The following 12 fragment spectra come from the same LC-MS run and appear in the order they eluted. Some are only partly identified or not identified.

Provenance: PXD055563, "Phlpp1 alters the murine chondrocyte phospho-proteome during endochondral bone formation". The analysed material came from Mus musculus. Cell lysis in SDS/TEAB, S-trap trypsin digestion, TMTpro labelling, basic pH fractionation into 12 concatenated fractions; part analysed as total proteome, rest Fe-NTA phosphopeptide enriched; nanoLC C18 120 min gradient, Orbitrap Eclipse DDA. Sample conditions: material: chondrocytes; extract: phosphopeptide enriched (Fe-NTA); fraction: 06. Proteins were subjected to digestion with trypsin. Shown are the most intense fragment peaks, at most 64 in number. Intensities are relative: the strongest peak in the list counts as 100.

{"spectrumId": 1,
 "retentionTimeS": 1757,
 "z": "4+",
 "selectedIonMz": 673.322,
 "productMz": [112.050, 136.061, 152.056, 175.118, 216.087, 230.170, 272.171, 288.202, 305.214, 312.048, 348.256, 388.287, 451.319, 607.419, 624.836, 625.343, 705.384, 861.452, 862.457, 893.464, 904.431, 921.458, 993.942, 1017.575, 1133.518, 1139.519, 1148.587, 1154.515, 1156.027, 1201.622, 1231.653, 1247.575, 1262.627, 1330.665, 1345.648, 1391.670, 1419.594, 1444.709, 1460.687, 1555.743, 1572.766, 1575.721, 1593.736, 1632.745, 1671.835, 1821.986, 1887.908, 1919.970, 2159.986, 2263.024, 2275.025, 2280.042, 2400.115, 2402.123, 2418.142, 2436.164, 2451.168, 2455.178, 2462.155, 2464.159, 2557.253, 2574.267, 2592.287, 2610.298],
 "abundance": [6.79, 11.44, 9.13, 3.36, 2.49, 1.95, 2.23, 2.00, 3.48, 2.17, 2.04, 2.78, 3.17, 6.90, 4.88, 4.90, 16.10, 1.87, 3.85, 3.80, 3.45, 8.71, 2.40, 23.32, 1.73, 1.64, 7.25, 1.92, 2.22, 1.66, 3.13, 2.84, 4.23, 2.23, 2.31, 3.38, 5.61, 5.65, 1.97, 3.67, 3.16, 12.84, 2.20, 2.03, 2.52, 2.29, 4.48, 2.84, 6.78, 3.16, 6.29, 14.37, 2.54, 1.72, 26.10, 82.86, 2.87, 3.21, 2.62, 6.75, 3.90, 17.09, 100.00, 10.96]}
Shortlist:
* [+304.2071]-REDSEVQNES[+79.9663]DGHTDRK[+304.2071] (confidence 98%)
PTMs: a TMTpro tag on the N-terminus, phosphorylation on S10 and a TMTpro tag on K17
Elemental formula: C93[13C]14H175N30[15N]4O44P
Ion assignments: 305.214 intact tag, 451.319 y1, 607.419 y2, 705.384 b3, 893.464 a5, 904.431 b5-NH3, 921.458 b5, 1017.575 y6, 1148.587 b7, 1201.622 y8-H3PO4, 1262.627 b8, 1330.665 y9-H3PO4, 1391.670 b9, 1444.709 y10-H3PO4, 1460.687 b10-H3PO4, 1572.766 y11-H3PO4, 1575.721 b11-H3PO4, 1632.745 b12-H3PO4, 1671.835 y12-H3PO4, 1887.908 y14-H3PO4

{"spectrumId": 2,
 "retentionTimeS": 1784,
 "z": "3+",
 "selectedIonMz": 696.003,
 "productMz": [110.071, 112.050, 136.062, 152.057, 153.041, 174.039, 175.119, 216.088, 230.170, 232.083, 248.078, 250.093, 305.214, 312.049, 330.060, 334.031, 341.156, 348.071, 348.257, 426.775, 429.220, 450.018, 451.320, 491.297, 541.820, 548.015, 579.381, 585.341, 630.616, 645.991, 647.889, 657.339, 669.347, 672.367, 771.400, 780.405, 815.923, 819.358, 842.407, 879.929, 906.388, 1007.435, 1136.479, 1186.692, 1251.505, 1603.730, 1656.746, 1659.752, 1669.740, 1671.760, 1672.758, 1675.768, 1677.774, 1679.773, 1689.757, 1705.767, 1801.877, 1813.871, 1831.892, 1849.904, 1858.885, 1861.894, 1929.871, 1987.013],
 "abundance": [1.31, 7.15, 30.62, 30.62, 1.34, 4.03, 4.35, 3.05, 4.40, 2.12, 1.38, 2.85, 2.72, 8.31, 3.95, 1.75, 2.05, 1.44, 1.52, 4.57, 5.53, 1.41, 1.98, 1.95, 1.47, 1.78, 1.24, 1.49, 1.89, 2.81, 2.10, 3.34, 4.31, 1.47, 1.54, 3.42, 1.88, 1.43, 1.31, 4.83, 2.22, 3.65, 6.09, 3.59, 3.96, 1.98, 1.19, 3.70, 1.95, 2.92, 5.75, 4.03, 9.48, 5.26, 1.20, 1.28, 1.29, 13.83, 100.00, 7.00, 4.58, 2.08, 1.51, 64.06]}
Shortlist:
* [+304.2071]-K[+304.2071]DETSSSSEANS[+79.9663]R (confidence 90%)
PTMs: a TMTpro tag on the N-terminus, a TMTpro tag on K1 and phosphorylation on S12
Elemental formula: C68[13C]14H139N20[15N]4O36P
Ion assignments: 175.119 y1, 305.214 intact tag, 426.775 b2++, 429.220 y4-H3PO4, 491.297 b3++, 541.820 b4++, 585.341 b5++, 672.367 b7++, 771.400 b9-H2O++, 780.405 b9++, 815.923 b10++, 819.358 y8-H3PO4, 906.388 y9-H3PO4, 1007.435 y10-H3PO4, 1136.479 y11-H3PO4, 1251.505 y12-H3PO4

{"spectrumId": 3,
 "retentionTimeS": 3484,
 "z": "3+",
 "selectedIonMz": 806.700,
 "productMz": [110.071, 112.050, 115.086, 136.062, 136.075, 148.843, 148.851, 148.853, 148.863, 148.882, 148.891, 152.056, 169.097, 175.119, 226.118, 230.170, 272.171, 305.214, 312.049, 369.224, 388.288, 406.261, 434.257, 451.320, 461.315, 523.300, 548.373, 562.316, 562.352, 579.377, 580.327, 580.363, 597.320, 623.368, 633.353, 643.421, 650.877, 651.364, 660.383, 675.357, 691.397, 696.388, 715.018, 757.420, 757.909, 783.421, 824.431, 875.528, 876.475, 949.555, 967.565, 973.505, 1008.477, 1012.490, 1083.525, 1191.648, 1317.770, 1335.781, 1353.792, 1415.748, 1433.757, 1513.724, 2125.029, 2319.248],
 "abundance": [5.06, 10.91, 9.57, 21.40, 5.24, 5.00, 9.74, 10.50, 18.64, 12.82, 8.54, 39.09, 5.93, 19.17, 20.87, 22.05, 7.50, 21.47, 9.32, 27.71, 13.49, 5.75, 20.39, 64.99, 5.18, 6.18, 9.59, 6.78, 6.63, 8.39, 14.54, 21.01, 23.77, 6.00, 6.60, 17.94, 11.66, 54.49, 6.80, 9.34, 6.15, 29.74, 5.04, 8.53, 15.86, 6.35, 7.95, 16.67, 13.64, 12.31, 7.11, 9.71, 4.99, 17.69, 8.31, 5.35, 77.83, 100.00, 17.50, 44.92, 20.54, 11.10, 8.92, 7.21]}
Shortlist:
* [+304.2071]-EYVSNDATQS[+79.9663]DDEEK[+304.2071] (confidence 85%)
* [+304.2071]-EYVSNDAT[+79.9663]QSDDEEK[+304.2071] (confidence 15%)
Localization is not certain.
PTMs: a TMTpro tag on the N-terminus, phosphorylation on S10 and a TMTpro tag on K15
Elemental formula: C85[13C]14H155N20[15N]4O43P
Ion assignments under the best match: 136.075 immonium Y, 305.214 intact tag, 406.261 a1, 434.257 b1, 451.320 y1, 562.352 y2-H2O, 580.363 y2, 597.320 b2, 691.397 y3-H2O, 696.388 b3, 783.421 b4, 824.431 y4, 1008.477 y6-H3PO4, 1012.490 b6, 1083.525 b7

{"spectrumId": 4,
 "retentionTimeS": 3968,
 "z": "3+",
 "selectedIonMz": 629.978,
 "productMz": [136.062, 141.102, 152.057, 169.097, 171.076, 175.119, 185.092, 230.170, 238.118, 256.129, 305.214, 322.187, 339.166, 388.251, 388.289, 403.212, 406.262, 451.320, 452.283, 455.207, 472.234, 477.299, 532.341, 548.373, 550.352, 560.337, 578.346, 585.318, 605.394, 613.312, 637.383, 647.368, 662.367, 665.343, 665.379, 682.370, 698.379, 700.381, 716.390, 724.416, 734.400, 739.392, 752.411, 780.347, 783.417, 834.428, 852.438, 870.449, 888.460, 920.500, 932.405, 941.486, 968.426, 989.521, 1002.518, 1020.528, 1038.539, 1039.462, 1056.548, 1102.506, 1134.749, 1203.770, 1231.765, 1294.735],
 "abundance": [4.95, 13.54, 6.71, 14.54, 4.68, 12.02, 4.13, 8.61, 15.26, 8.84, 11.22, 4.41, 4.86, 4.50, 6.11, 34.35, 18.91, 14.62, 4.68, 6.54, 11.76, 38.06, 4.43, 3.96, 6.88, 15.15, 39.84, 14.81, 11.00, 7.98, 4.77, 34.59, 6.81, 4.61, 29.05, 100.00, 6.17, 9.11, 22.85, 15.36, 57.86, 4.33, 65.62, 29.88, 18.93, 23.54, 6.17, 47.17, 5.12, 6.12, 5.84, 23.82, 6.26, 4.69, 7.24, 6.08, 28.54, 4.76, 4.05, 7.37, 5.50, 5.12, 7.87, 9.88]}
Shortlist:
* [+304.2071]-TATSSPASTPLS[+79.9663]PMR (confidence 99%)
PTMs: a TMTpro tag on the N-terminus and phosphorylation on S12
Elemental formula: C70[13C]7H132N19[15N]2O29PS
Ion assignments: 141.102 internal PA-CO, 169.097 internal PA, 175.119 y1, 185.092 internal SP, 238.118 internal SPA-H2O, 256.129 internal SPA, 305.214 intact tag, 403.212 y3, 406.262 b1, 472.234 y4-H3PO4, 477.299 b2, 550.352 a3, 560.337 b3-H2O, 578.346 b3, 585.318 y5-H3PO4, 637.383 a4, 647.368 b4-H2O, 665.379 b4, 682.370 y6-H3PO4, 724.416 a5, 734.400 b5-H2O, 752.411 b5, 780.347 y6, 783.417 y7-H3PO4, 870.449 y8-H3PO4, 920.500 b7, 941.486 y9-H3PO4, 968.426 y8, 989.521 b8-H2O, 1038.539 y10-H3PO4, 1039.462 y9

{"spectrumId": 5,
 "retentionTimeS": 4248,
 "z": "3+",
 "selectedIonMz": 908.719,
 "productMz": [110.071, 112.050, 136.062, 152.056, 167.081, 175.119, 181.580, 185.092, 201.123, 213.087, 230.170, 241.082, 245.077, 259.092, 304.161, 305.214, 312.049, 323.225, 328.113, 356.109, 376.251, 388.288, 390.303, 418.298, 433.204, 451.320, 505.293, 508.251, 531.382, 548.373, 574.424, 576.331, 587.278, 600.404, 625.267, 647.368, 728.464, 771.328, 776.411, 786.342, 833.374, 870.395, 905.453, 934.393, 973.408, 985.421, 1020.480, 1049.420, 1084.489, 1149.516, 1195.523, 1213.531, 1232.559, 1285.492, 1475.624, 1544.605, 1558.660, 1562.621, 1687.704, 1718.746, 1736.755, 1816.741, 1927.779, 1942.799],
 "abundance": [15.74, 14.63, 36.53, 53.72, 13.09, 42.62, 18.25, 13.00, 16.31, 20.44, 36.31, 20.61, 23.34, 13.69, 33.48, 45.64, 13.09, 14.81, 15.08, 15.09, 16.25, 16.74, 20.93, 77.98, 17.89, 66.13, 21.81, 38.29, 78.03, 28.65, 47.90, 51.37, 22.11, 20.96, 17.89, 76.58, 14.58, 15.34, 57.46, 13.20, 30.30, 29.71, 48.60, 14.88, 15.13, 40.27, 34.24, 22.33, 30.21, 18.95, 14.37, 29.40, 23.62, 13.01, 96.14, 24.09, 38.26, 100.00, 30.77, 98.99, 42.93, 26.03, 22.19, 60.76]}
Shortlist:
* [+304.2071]-AEAAEEDETVEVDVS[+79.9663]DEEM[+15.9949]AR (confidence 99%)
PTMs: a TMTpro tag on the N-terminus, phosphorylation on S15 and oxidation on M19
Elemental formula: C100[13C]7H172N25[15N]2O51PS
Ion assignments: 175.119 y1, 305.214 intact tag, 376.251 b1, 505.293 b2, 576.331 b3, 587.278 y5-CH4SO, 647.368 b4, 776.411 b5, 905.453 b6, 934.393 y8-H3PO4, 1020.480 b7, 1049.420 y9-H3PO4, 1149.516 b8, 1232.559 b9-H2O

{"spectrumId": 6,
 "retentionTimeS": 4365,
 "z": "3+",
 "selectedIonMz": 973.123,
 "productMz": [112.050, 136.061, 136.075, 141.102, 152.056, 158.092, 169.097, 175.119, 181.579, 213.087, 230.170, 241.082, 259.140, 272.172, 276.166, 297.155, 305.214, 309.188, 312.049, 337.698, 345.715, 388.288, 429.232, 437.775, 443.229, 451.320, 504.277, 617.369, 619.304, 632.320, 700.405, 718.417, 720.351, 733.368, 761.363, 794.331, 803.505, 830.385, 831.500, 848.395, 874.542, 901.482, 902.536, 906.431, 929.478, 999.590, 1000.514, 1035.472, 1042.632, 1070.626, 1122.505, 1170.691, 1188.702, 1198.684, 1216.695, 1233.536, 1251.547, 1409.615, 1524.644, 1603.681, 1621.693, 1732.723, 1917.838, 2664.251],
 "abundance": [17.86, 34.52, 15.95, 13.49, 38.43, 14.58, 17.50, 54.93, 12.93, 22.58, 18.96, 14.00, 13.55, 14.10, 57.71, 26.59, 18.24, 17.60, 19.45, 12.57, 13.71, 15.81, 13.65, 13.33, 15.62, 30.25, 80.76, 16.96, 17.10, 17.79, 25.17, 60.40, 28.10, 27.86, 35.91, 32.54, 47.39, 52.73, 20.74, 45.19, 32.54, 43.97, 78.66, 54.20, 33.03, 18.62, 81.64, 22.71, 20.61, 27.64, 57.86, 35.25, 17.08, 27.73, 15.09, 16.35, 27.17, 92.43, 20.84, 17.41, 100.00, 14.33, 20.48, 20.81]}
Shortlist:
* [+304.2071]-RSS[+79.9663]TLAPAQPDGTESEWTDVETR (confidence 65%)
* [+304.2071]-RS[+79.9663]STLAPAQPDGTESEWTDVETR (confidence 30%)
Localization is not certain.
Ion assignments under the best match: 141.102 internal AP-CO, 158.092 y1-NH3, 169.097 internal AP, 175.119 y1, 213.087 internal PD, 259.140 y2-NH3, 276.166 y2, 297.155 internal PAQ, 305.214 intact tag, 309.188 b3-H3PO4++, 504.277 y4, 617.369 b3-H3PO4, 619.304 y5, 718.417 b4-H3PO4, 720.351 y6, 831.500 b5-H3PO4, 901.482 a5, 902.536 b6-H3PO4, 906.431 y7, 929.478 b5, 999.590 b7-H3PO4, 1000.514 b6, 1035.472 y8, 1070.626 b8-H3PO4, 1122.505 y9, 1198.684 b9-H3PO4, 1233.536 y10-H2O, 1251.547 y10, 1409.615 y12, 1524.644 y13, 1603.681 y14-H2O, 1621.693 y14, 1732.723 y15-NH3, 1917.838 y17

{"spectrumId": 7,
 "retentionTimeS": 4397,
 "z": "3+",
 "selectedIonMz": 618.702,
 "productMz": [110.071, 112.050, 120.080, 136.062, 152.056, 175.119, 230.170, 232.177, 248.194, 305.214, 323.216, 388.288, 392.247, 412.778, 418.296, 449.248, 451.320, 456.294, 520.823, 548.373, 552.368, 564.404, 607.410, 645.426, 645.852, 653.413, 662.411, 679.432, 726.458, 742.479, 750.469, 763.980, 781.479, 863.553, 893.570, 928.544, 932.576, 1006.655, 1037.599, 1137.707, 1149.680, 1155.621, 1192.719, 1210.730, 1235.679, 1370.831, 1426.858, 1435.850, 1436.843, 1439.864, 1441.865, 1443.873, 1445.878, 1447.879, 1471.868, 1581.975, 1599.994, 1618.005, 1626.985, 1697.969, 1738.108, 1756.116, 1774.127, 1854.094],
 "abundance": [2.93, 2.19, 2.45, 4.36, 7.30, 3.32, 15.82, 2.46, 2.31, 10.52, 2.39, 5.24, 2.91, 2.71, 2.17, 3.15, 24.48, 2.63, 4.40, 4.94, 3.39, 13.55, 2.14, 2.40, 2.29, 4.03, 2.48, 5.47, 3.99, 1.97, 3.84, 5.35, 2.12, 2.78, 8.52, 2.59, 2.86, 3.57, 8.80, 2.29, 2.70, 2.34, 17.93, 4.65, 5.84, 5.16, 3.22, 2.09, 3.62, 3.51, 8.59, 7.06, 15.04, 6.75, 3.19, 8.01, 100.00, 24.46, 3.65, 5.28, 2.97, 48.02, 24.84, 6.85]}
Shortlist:
* [+304.2071]-SK[+304.2071]S[+79.9663]LADIK[+304.2071] (confidence 99%)
PTMs: a TMTpro tag on the N-terminus, a TMTpro tag on K2, phosphorylation on S3 and a TMTpro tag on K8
Elemental formula: C61[13C]21H144N13[15N]6O25P
Ion assignments: 305.214 intact tag, 392.247 b1, 412.778 b2++, 451.320 y1, 564.404 y2, 645.852 b6++, 662.411 y3-NH3, 679.432 y3, 750.469 y4, 863.553 y5, 893.570 b3-H3PO4, 932.576 y6-H3PO4, 1006.655 b4-H3PO4, 1192.719 b6-H3PO4, 1854.094 p

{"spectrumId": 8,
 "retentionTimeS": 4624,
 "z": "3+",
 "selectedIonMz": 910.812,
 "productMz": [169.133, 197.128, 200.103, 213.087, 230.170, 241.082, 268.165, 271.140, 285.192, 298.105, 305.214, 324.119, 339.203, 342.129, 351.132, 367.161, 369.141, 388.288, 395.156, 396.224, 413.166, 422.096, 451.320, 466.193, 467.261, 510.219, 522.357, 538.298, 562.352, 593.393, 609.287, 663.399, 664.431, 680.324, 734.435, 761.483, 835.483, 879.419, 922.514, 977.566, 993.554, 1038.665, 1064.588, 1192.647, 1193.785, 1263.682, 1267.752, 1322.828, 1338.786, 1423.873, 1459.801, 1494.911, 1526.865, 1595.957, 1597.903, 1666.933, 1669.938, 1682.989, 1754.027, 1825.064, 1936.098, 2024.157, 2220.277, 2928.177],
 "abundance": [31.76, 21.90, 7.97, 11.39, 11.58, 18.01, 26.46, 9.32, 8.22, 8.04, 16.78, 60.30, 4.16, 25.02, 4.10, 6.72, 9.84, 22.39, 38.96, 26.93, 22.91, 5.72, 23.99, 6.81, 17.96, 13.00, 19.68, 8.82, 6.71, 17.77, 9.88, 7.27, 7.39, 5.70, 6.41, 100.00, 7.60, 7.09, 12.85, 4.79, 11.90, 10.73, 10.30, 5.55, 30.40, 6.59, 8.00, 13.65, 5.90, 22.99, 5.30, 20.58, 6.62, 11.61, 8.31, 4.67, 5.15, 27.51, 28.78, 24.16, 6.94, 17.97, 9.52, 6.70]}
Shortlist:
* [+42.0106]-S[+79.9663]ETAPVAQAASTATEK[+304.2071]PAAAK[+304.2071] (confidence 95%)
PTMs: acetylation on the N-terminus, phosphorylation on S1, a TMTpro tag on K16 and a TMTpro tag on K21
Elemental formula: C102[13C]14H195N26[15N]4O42P
Ion assignments: 169.133 internal PV-CO, 197.128 internal PV, 200.103 internal AQ, 241.082 b2-H3PO4, 268.165 internal APV, 271.140 internal AQA, 305.214 intact tag, 339.203 internal APVA, 342.129 b3-H3PO4, 396.224 internal PVAQ, 413.166 b4-H3PO4, 422.096 b3-H2O, 451.320 y1, 467.261 internal PVAQA, 510.219 b5-H3PO4, 522.357 y2, 538.298 internal PVAQAA, 562.352 internal EK[+304.2071], 593.393 y3, 609.287 b6-H3PO4, 663.399 internal TEK[+304.2071], 664.431 y4, 680.324 b7-H3PO4, 734.435 internal ATEK[+304.2071], 761.483 y5, 879.419 b9-H3PO4, 1193.785 y6, 1322.828 y7, 1423.873 y8, 1494.911 y9, 1595.957 y10, 1682.989 y11, 1754.027 y12, 1825.064 y13, 1936.098 y14-NH3, 2024.157 y15, 2220.277 y17

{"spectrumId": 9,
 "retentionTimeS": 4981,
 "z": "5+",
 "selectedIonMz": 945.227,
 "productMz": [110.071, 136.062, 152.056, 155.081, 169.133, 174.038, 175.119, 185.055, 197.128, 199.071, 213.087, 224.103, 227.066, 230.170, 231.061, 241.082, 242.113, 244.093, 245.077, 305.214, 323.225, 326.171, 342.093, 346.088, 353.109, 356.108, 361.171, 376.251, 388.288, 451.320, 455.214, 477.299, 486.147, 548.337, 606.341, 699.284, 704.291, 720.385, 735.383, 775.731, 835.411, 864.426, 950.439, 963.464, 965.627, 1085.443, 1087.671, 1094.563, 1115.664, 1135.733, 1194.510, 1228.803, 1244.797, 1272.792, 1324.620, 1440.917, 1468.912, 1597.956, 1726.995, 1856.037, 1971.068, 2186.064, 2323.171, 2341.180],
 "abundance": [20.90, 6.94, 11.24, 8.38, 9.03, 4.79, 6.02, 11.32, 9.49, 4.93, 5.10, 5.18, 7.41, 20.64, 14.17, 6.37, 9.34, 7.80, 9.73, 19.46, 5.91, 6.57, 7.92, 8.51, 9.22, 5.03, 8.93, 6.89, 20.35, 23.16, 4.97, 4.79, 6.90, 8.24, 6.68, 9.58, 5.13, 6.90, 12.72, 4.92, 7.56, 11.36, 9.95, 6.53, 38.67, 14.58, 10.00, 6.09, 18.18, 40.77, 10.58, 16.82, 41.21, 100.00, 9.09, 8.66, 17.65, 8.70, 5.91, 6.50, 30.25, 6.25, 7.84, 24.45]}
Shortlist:
* [+304.2071]-LK[+304.2071]DLGHPVEEEDES[+79.9663]GDQEDDDDEIDDGDK[+304.2071]DQDI (confidence 90%)
PTMs: a TMTpro tag on the N-terminus, a TMTpro tag on K2, phosphorylation on S14 and a TMTpro tag on K29
Elemental formula: C173[13C]21H301N42[15N]6O85P
Ion assignments: 110.071 immonium H, 305.214 intact tag, 326.171 internal PVE, 346.088 internal DDD, 455.214 internal PVEE, 699.284 internal PVEEED, 720.385 internal DGDK[+304.2071], 965.627 b3, 1094.563 y7, 1135.733 b5, 1244.797 a6, 1272.792 b6, 1324.620 y9, 1440.917 a8, 1468.912 b8, 1597.956 b9, 1726.995 b10, 1856.037 b11, 1971.068 b12, 2341.180 b16-H3PO4

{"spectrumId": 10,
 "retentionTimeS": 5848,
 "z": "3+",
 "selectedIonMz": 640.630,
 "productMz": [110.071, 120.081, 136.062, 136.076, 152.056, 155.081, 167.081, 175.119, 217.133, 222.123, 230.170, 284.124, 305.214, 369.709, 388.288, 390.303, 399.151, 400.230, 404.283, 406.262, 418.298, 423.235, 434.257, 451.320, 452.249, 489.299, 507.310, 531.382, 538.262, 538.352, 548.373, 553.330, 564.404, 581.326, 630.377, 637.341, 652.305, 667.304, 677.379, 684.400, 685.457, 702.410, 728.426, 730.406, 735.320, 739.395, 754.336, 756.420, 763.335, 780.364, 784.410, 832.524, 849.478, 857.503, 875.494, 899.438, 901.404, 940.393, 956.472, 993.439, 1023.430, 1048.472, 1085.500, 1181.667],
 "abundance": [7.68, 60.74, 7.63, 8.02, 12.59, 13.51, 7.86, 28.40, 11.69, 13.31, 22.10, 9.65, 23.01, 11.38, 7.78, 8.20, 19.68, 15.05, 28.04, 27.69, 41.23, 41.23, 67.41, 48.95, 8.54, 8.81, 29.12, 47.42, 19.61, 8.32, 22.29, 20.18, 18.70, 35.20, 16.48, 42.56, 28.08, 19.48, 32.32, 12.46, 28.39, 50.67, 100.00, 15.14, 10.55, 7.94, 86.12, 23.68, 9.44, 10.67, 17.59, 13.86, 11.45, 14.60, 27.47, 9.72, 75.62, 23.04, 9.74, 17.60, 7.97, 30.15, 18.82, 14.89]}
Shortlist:
* [+304.2071]-TTTS[+79.9663]PFFSEDTFR (confidence 65%)
* [+304.2071]-TTT[+79.9663]SPFFSEDTFR (confidence 35%)
Localization is not certain.
Ion assignments under the best match: 120.081 immonium F, 175.119 y1, 305.214 intact tag, 406.262 b1, 423.235 y3, 489.299 b2-H2O, 507.310 b2, 538.262 y4, 667.304 y5, 677.379 b4-H3PO4, 754.336 y6, 901.404 y7, 1048.472 y8

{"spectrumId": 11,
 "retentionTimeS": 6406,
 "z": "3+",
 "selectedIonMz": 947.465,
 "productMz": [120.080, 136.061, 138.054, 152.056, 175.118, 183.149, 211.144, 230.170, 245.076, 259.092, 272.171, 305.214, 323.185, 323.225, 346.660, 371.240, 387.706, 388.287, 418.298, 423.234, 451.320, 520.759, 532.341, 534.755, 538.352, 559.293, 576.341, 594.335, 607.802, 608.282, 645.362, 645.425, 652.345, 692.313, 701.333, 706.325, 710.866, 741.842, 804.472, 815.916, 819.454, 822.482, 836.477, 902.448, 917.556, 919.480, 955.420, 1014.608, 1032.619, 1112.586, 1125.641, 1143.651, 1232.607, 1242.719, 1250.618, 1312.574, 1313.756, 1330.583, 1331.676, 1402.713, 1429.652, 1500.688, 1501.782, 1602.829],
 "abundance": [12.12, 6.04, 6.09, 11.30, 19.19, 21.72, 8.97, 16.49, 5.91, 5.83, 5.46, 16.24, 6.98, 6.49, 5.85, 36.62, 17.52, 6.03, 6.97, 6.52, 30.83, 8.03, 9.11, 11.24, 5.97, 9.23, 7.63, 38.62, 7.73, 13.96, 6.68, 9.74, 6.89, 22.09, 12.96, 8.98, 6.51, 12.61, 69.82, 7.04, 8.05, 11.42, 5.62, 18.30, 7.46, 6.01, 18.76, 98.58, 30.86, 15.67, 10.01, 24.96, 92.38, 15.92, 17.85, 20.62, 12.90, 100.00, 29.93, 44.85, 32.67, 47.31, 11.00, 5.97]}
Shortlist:
* [+304.2071]-RDS[+79.9663]ETIEDVAVEPLPLPGS[+79.9663]PVR (confidence 99%)
PTMs: a TMTpro tag on the N-terminus, phosphorylation on S3 and phosphorylation on S19
Elemental formula: C111[13C]7H197N29[15N]2O45P2
Ion assignments: 175.118 y1, 183.149 internal PL-CO, 211.144 internal PL, 245.076 internal ED, 305.214 intact tag, 323.185 b3-H3PO4++, 346.660 y6++, 371.240 y3, 387.706 b4-H3PO4++, 534.755 b6-H2O++, 559.293 b7-H3PO4++, 576.341 b2, 594.335 y6-H3PO4, 608.282 b7++, 645.362 b3-H3PO4, 692.313 y6, 706.325 b9-H2O++, 741.842 b10-H2O++, 804.472 y8-H3PO4, 815.916 b12-H3PO4++, 902.448 y8, 917.556 y9-H3PO4, 955.420 b5-H2O, 1014.608 y10-H3PO4, 1112.586 y10, 1143.651 y11-H3PO4, 1232.607 b8-H3PO4, 1242.719 y12-H3PO4, 1312.574 b8-H2O, 1313.756 y13-H3PO4, 1330.583 b8, 1331.676 b9-H3PO4, 1402.713 b10-H3PO4, 1429.652 b9, 1500.688 b10, 1501.782 b11-H3PO4

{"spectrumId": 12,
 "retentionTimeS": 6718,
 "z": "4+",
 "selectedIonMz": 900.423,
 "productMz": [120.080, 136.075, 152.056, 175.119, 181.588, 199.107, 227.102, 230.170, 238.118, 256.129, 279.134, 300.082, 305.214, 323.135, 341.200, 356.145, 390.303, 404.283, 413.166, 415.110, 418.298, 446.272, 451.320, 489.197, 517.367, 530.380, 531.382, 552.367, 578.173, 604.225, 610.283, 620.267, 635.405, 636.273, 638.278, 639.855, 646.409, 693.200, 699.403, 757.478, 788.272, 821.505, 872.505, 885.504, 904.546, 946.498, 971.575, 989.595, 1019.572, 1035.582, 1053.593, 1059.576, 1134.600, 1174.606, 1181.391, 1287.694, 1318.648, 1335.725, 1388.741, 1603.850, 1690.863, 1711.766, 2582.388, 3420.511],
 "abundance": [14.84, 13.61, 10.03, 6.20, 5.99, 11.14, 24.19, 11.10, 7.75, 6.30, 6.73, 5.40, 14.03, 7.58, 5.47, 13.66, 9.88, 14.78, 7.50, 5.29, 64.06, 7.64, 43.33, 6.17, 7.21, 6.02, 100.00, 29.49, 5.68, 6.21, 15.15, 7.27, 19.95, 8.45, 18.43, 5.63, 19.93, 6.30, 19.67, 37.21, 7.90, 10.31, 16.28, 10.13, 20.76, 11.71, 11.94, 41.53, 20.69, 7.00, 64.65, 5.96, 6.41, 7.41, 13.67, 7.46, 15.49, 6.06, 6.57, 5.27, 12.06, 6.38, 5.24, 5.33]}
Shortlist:
* [+304.2071]-LLPEFDDS[+79.9663]DYDDVPEEGPGAPASVM[+15.9949]TK[+304.2071] (confidence 99%)
PTMs: a TMTpro tag on the N-terminus, phosphorylation on S8, oxidation on M25 and a TMTpro tag on K27
Elemental formula: C142[13C]14H239N30[15N]4O58PS
Ion assignments: 120.080 immonium F, 136.075 immonium Y, 199.107 internal PE-CO, 227.102 internal PE, 238.118 internal PAS-H2O, 256.129 internal PAS, 305.214 intact tag, 341.200 y3-H2O++, 356.145 internal PEE, 390.303 a1, 413.166 internal PEEG, 418.298 b1, 451.320 y1, 489.197 internal PEFD, 531.382 b2, 552.367 y2, 604.225 internal PEFDD, 635.405 y3-CH4SO, 639.855 y10++, 699.403 y3, 757.478 b4, 821.505 y5-CH4SO, 885.504 y5, 904.546 b5, 989.595 y7-CH4SO, 1019.572 b6, 1035.582 y7-H2O, 1053.593 y7, 1134.600 b7, 1318.648 b9-H3PO4, 1335.725 y11, 1690.863 y14, 1711.766 b12-H3PO4